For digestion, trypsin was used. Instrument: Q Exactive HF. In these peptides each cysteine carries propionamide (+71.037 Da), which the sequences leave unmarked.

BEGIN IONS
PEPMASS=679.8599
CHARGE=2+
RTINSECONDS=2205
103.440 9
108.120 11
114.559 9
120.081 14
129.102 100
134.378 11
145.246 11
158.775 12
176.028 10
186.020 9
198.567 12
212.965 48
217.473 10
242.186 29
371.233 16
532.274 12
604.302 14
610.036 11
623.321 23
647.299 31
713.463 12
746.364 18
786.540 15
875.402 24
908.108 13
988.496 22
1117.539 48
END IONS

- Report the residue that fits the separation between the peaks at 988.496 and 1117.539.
  Gap of 129.043 observed, consistent with residue mass 129.043 for glutamate (E).

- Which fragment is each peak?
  [(129.10, "y1-H2O"), (242.19, "b2"), (371.23, "b3"), (623.32, "y12++"), (647.30, "y7"), (746.36, "y8"), (875.40, "y9"), (988.50, "y10"), (1117.54, "y11")]

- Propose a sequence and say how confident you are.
  LKELEVAEGEGGK (confidence 0.99)

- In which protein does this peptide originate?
  Hsp90 co-chaperone Cdc37 (CDC37, Q5EAC6), residues 68 to 80.

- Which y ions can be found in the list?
  y7, y8, y9, y10, y11 and y12.

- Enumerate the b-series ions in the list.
  b2 and b3.

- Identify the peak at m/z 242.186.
  For m/z 242.186, the assignment is b2: the first 2 residues (LK), charge 1+.